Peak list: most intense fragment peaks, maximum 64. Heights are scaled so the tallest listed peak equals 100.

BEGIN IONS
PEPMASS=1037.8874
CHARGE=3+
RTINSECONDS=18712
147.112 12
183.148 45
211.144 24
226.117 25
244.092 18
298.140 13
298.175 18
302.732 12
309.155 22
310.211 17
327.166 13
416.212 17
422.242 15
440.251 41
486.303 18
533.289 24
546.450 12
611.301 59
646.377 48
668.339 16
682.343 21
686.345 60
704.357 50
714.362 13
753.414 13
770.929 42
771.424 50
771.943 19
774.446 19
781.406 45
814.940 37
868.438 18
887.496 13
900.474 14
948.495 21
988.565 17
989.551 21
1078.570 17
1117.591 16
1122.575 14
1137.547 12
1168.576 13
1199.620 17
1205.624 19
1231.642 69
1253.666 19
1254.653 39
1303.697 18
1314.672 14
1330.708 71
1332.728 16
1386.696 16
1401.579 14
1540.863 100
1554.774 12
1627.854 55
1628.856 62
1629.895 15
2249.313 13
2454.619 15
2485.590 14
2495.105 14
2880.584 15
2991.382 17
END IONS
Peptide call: YTPQTLPVGELDAVSPIVNETLQLSDALK
Probability correct: 90%
Not ruled out: none
Modified residues: none
Chemical formula: C139H227N33O47
Calculated mass: 3110.6387 Da
Mass error: +0.5 ppm
Bond coverage: 14 of 28
Protein: Histone-lysine N-methyltransferase SETD1B (SETD1B, Q9UPS6)
Protein's organism: Homo sapiens
Precursor neutral mass: 3110.640 Da
Stretches of unproven order: Y1-L6, P7-V8, G9-L11, A13-V14, P16-I17, T21-L22, S25-L28
Fragment assignments: 147.112: y1; 533.289: y5; 646.377: y6; 774.446: y7; 988.565: y9; 1117.591: y10; 1231.642: y11; 1330.708: y12; 1540.863: y14; 770.929: y14(2+); 1627.854: y15; 704.357: b6; 900.474: b8; 1199.620: b11; 1314.672: b12; 948.495: y18-NH3(2+); 686.345: b6-H2O; 1554.774: b15-NH3; 298.175: SPI internal; 309.155: TPQ-H2O internal; 310.211: LPV internal; 327.166: TPQ internal; 440.251: PQTL internal; 611.301: PVGELD internal; 771.424: y14(2+) M+1; 1628.856: y15 M+1

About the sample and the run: Sample origin: Homo sapiens. Conditions of this sample: fraction: 03. The protease used was trypsin. Precursor fragmentation: HCD.